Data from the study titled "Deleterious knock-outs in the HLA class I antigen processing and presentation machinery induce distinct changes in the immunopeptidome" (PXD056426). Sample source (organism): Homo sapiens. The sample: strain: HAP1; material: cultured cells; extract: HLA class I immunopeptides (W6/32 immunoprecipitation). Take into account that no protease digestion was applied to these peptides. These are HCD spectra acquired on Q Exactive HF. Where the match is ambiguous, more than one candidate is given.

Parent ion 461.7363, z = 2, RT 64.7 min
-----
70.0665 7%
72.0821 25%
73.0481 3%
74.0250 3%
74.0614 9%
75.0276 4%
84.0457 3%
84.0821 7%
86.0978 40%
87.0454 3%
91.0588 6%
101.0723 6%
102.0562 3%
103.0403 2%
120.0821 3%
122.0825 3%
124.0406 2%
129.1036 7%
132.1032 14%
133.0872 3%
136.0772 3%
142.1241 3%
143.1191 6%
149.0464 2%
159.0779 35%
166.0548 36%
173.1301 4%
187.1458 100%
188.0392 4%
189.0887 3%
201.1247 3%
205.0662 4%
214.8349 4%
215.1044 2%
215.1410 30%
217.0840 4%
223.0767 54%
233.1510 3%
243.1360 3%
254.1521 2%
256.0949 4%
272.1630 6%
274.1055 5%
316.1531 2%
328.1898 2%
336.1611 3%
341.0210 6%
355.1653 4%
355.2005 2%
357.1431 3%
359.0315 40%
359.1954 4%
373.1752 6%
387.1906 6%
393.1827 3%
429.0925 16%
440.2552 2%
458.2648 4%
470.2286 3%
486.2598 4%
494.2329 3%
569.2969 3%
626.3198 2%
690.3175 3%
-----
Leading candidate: TIVDTGIGM(ox)
Chance of being right: 50%
Runners-up: TLVDTGIGM(ox) (prob. 50%)
The I/L forms fit the peaks equally well.
Neutral mass: 921.458 Da
Fragment ions (top candidate):
  166.0548 y1+
  223.0767 y2+
  336.1611 y3+
  393.1827 y4+
  494.2329 y5+
  215.1410 b2+
  102.0562 y1-CH4SO+
  159.0779 y2-CH4SO+
  205.0662 y2-H2O+
  272.1630 y3-CH4SO+
  690.3175 y7-H2O+
  569.2969 b6-H2O+
  74.0614 a1+
  187.1458 a2+
  189.0887 int(DT-CO)
  215.1044 int(VD)
  217.0840 int(DT)
  256.0949 int(DTG-H2O)
  274.1055 int(DTG)
  316.1531 int(VDT)
  328.1898 int(IVD)
  373.1752 int(VDTG)
  387.1906 int(DTGI)
  72.0821 imm(V)
  86.0978 imm(L/I)